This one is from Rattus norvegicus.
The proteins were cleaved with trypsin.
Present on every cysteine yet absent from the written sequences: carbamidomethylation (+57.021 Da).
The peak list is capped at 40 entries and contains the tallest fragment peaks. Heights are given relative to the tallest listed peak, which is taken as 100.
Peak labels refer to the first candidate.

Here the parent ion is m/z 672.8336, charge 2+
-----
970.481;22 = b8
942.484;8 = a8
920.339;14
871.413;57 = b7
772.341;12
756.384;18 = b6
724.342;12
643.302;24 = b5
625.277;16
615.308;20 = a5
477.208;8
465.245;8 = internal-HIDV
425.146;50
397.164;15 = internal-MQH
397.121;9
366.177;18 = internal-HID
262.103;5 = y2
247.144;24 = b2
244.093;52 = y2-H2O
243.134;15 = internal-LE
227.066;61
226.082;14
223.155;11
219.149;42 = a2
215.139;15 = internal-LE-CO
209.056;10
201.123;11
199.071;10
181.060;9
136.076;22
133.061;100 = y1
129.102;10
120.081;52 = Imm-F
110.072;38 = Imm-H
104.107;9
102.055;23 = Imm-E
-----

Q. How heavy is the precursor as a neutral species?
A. Take the m/z, subtract 1.00728, multiply what remains by 2, and you get 1343.653 Da.

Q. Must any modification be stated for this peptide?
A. No, none to report.

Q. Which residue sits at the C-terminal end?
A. Asparagine [N].

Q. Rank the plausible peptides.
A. VFMQHIDVLEN
Assignment confidence: confident
Also possible: none close

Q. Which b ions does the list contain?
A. b2, b5, b6, b7 and b8.

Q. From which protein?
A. Major urinary protein (P02761), residues 59 to 69 (shared; other genes: 14).